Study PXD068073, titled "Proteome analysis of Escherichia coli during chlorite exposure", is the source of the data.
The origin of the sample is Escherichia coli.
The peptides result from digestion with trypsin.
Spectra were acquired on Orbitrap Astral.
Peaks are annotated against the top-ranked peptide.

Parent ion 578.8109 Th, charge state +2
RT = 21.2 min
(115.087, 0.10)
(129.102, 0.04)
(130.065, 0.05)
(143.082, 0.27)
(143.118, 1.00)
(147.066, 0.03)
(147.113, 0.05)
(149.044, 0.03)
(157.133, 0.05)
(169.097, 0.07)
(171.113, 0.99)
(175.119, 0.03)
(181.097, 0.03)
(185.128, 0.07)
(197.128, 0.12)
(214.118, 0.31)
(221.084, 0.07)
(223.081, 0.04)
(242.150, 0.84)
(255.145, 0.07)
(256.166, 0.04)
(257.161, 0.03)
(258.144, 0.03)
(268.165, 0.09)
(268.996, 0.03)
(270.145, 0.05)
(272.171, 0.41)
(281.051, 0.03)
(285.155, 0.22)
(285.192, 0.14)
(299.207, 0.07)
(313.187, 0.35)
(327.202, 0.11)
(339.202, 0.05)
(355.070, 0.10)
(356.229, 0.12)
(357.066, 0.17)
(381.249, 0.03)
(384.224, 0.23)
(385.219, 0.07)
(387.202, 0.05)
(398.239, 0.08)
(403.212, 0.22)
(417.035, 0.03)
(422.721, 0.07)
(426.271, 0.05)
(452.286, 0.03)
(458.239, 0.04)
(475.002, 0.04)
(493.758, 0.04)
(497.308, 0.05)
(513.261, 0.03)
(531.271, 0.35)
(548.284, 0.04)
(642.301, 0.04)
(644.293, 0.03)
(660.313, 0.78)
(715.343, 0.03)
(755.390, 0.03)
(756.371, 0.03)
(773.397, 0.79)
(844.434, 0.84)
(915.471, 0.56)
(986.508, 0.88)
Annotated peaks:
175.12 → y1
272.17 → y2
403.21 → y3
531.27 → y4
660.31 → y5
773.40 → y6
387.20 → y6++
844.43 → y7
422.72 → y7++
915.47 → y8
458.24 → y8++
986.51 → y9
493.76 → y9++
171.11 → b2
242.15 → b3
313.19 → b4
384.22 → b5
497.31 → b6
255.15 → y2-NH3
513.26 → y4-H2O
642.30 → y5-H2O
755.39 → y6-H2O
756.37 → y6-NH3
143.12 → a2
285.19 → a4
356.23 → a5
115.09 → int AA-CO
143.08 → int AA
157.13 → int AL-CO
185.13 → int AL
214.12 → int AAA
256.17 → int AAL
327.20 → int AAAL
Best candidate: AVAAALEQMPR
Confidence: firm
Precursor error: +0.2 ppm; Explained intensity: 84%; Cleavages seen: 9 of 10; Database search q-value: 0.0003; Protein: Dihydrolipoyllysine-residue acetyltransferase component of pyruvate dehydrogenase complex (aceF, P06959); Location: 466-476; Precursor neutral mass: 1155.607 Da; Order not shown by the fragments: A1-V2